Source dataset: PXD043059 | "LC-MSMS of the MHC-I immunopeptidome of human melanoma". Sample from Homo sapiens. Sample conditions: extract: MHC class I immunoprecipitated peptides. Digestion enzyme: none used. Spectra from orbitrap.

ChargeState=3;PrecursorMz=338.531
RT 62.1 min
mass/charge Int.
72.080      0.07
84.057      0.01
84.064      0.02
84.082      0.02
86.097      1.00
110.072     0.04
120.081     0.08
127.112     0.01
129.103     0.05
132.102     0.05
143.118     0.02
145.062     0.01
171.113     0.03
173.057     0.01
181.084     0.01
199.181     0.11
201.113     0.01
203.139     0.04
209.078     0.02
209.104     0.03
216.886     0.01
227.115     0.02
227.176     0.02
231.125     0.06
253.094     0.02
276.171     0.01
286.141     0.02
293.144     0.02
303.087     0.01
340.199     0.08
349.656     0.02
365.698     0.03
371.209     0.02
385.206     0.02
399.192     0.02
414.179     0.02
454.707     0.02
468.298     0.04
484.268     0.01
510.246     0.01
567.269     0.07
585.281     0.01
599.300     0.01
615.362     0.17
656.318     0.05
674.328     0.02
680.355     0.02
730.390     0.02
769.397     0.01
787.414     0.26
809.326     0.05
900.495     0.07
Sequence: LLGDFKHAL, very high
Formula: C48H76N12O12; Calculated monoisotopic mass: 1012.5706 Da; Bonds covered: 8 of 8; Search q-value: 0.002; Taxon: Homo sapiens; Precursor neutral mass: 1012.571 Da
Marked peaks: immonium K-NH3 = 84.08; immonium L/I = 86.10; immonium H = 110.07; immonium F = 120.08; y_1 = 132.10; int. LG-CO = 143.12; int. GD-CO = 145.06; int. LG = 171.11; int. GD = 173.06; a_2 = 199.18; y_2 = 203.14; int. HA = 209.10; b_2 = 227.18; int. FK = 276.17; int. LGD = 286.14; y_3 = 340.20; y_6^2 = 365.70; y_7-H2O^2 = 385.21; y_4 = 468.30; int. FKHA = 484.27; y_5 = 615.36; y_6 = 730.39; y_7-H2O = 769.40; y_7 = 787.41; y_8 = 900.50